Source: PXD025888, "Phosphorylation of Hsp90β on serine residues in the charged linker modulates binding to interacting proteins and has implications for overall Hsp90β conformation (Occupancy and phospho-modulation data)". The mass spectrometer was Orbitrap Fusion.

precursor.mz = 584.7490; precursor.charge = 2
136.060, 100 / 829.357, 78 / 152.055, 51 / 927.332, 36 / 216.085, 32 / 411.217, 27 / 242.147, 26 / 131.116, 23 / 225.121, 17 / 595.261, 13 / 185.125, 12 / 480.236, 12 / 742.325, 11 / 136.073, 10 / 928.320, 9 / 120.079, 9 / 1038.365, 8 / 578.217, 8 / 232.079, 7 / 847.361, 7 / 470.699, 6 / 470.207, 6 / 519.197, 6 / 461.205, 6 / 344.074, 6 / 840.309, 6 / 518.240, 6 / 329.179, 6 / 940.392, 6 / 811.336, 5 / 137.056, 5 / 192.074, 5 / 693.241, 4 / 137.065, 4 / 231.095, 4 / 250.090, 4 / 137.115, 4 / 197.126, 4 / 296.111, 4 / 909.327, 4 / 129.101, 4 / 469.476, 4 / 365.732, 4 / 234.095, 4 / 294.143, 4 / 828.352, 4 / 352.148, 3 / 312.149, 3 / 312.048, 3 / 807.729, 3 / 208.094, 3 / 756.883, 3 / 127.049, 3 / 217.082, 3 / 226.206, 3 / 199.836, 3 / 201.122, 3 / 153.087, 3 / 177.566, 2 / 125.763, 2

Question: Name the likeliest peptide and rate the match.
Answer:
  LQSFDS(ph)PER(+10) | 99%

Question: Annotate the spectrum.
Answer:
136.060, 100 n/a / 829.357, 78 y7-H3PO4 / 152.055, 51 n/a / 927.332, 36 y7 / 216.085, 32 n/a / 411.217, 27 y3 / 242.147, 26 b2 / 131.116, 23 n/a / 225.121, 17 b2-NH3 / 595.261, 13 y5-H3PO4 / 185.125, 12 y1 / 480.236, 12 y4-H3PO4 / 742.325, 11 y6-H3PO4 / 136.073, 10 n/a / 928.320, 9 y7 13C / 120.079, 9 imm(F) / 1038.365, 8 y8-NH3 / 578.217, 8 y4 / 232.079, 7 n/a / 847.361, 7 n/a / 470.699, 6 n/a / 470.207, 6 n/a / 519.197, 6 y8-H2O^2 / 461.205, 6 n/a / 344.074, 6 n/a / 840.309, 6 y6 / 518.240, 6 n/a / 329.179, 6 b3 / 940.392, 6 n/a / 811.336, 5 n/a / 137.056, 5 n/a / 192.074, 5 n/a / 693.241, 4 y5 / 137.065, 4 n/a / 231.095, 4 n/a / 250.090, 4 n/a / 137.115, 4 n/a / 197.126, 4 n/a / 296.111, 4 n/a / 909.327, 4 y7-H2O / 129.101, 4 n/a / 469.476, 4 n/a / 365.732, 4 n/a / 234.095, 4 n/a / 294.143, 4 n/a / 828.352, 4 n/a / 352.148, 3 n/a / 312.149, 3 b3-NH3 / 312.048, 3 n/a / 807.729, 3 n/a / 208.094, 3 n/a / 756.883, 3 n/a / 127.049, 3 n/a / 217.082, 3 n/a / 226.206, 3 n/a / 199.836, 3 n/a / 201.122, 3 n/a / 153.087, 3 n/a / 177.566, 2 n/a / 125.763, 2 n/a

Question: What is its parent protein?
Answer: RNA-binding protein 6 (RBM6, P78332), residues 1020 to 1028.

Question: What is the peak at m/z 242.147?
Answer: The peak at m/z 242.147 is assigned to b2, which represents the first 2 residues (LQ), charge 1+.